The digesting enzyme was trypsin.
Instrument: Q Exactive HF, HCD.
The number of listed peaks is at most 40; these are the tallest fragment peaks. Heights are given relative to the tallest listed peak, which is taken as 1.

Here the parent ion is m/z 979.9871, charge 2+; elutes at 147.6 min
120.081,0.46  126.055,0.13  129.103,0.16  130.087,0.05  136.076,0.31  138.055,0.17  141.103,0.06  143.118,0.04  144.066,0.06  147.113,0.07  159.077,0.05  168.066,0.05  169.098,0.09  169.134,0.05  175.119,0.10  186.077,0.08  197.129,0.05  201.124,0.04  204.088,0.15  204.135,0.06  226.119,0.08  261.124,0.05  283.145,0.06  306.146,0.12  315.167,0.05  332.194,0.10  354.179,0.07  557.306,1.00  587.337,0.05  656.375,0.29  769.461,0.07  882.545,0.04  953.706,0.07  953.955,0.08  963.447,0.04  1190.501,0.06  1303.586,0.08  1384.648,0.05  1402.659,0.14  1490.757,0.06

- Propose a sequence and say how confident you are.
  {"SAFYSSDGDFLIVPQQGK": 0.99}

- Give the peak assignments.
  120.081 = imm F | 129.103 = y1-H2O+ | 130.087 = y1-NH3+ | 136.076 = imm Y | 147.113 = y1+ | 159.077 = b2+ | 169.134 = VP-CO internal | 197.129 = VP internal | 204.135 = y2+ | 226.119 = PQ internal | 306.146 = b3+ | 315.167 = y3-NH3+ | 332.194 = y3+ | 354.179 = PQQ internal | 557.306 = y5+ | 656.375 = y6+ | 769.461 = y7+ | 882.545 = y8+ | 1190.501 = b11+ | 1303.586 = b12+ | 1384.648 = b13-H2O+ | 1402.659 = b13+ | 1490.757 = y14+

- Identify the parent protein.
  Homogentisate 1,2-dioxygenase (101747176, A0A8R2AMS2), residues 144 to 161.